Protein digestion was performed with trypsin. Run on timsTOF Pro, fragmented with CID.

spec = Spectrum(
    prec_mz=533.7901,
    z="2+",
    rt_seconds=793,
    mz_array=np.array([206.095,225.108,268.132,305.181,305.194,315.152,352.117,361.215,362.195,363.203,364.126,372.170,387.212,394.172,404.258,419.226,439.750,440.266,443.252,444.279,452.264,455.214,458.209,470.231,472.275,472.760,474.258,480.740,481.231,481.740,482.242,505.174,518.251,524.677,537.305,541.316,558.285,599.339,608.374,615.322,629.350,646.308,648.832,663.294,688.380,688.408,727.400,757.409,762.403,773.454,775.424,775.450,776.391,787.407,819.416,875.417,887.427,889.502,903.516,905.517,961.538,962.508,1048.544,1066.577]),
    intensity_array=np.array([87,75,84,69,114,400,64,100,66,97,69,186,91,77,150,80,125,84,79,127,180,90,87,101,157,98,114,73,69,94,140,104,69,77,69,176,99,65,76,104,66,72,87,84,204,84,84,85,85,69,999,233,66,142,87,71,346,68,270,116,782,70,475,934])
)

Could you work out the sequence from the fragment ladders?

The precursor's neutral mass is 1065.566 Da, given m/z 533.7901 and charge 2+.

From the C-terminus, the y series, with water plus one proton (19.018) as its origin:
y 305.181: +286.163 = a gap (residues unknown)
y 404.258: +99.077 = V
y 541.316: +137.058 = H
y 688.380: +147.064 = F
y 775.424: +87.044 = S
y 903.516: +128.092 = K
From the end of the y ladder to the whole peptide (MH+): 163.06 = Y

Here is the b series, read from the N-terminus and starting from a proton (1.007):
b 762.403: +761.396 = a gap (residues unknown)
b 819.416: +57.013 = G
The last b ion falls 229.15 short of MH+ minus water, which corresponds to tentatively K + T, order unknown

The steps fix YKSFHVG(229.15 Da), where a mass stands for residues that they leave open.

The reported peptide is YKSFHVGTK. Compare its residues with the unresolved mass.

Gap 229.15 -> TK (229.143)
Total: 1065.561 Da calculated, 1065.566 Da from the precursor.

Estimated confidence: 0.99
Explained peaks: y3 (305.181), y4 (404.258), y5 (541.316), y6 (688.380), y7 (775.424), y8 (903.516), y8(2+) (452.264), b6 (762.403), b7 (819.416), y7-H2O (757.409), y8-H2O(2+) (443.252), b5-NH3 (646.308), parent (1066.577), internal SFH (372.170)